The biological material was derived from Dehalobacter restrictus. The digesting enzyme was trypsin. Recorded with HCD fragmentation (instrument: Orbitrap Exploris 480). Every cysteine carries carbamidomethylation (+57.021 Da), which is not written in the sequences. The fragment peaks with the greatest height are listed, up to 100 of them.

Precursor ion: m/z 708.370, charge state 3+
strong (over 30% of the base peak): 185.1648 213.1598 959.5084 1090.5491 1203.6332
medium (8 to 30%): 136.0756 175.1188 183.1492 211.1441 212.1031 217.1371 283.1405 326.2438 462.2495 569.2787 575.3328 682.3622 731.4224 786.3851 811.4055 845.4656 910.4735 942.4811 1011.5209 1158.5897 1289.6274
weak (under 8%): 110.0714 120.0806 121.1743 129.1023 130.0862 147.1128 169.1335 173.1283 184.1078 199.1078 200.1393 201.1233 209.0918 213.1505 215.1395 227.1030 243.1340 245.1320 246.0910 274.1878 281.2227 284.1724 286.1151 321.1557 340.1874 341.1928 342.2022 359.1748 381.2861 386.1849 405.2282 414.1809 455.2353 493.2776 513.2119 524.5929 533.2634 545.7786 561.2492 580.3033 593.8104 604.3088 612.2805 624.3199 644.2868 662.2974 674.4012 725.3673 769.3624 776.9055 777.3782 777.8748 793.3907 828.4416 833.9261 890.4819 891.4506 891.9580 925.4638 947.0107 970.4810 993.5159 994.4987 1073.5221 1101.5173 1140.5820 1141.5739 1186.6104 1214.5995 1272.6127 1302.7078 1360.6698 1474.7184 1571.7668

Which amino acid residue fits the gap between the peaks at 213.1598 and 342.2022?
A gap of 129.0424 fits glutamate (E), residue mass 129.0426.

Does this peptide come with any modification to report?
Negative.

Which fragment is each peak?
147.1128 -> y1 +K, 284.1724 -> y2 +H, 341.1928 -> y3 +G, 455.2353 -> y4 +N, 569.2787 -> y5 +N, 682.3622 -> y6 +L, 811.4055 -> y7 +E, 910.4735 -> y8 +V, 1011.5209 -> y9 +T, 1158.5897 -> y10 +F, 1289.6274 -> y11 +M, 1360.6698 -> y12 +A, 1474.7184 -> y13 +N, 1571.7668 -> y14 +P, 786.3851 -> y14++, 891.4506 -> y16++ +PL, 213.1598 -> b2 +VL, 342.2022 -> b3 +E, 129.1023 -> y1-H2O, 130.0862 -> y1-NH3, 793.3907 -> y7-H2O, 993.5159 -> y9-H2O, 994.4987 -> y9-NH3, 1140.5820 -> y10-H2O, 1141.5739 -> y10-NH3, 1272.6127 -> y11-NH3, 777.3782 -> y14-H2O++, 777.8748 -> y14-NH3++, 833.9261 -> y15-H2O++, 185.1648 -> a2, 173.1283 -> int. TV-CO, 183.1492 -> int. PL-CO, 184.1078 -> int. PN-CO, 199.1078 -> int. EP-CO, 201.1233 -> int. TV, 209.0918 -> int. EP-H2O, 211.1441 -> int. PL, 212.1031 -> int. PN, 215.1395 -> int. LE-CO, 227.1030 -> int. EP, 243.1340 -> int. LE, 283.1405 -> int. PNA, 286.1151 -> int. NNG, 340.1874 -> int. LEP, 414.1809 -> int. PNAM, 493.2776 -> int. PLPNA, 561.2492 -> int. PNAMF, 624.3199 -> int. PLPNAM, 662.2974 -> int. PNAMFT, 110.0714 -> immonium H, 120.0806 -> immonium F, 891.9580 -> y16++ iso1

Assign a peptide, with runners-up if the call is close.
VLEPLPNAMFTVELNNGHK, confident, 99%
Likely also present: IVLMNNGVLGMVR [z=2] - 175.1188 -> y1, 274.1878 -> y2, 326.2438 -> b3, 405.2282 -> y3, 462.2495 -> y4, 575.3328 -> y5, 674.4012 -> y6, 731.4224 -> y7, 845.4656 -> y8, 959.5084 -> y9, 1090.5491 -> y10, 1203.6332 -> y11, 1302.7078 -> y12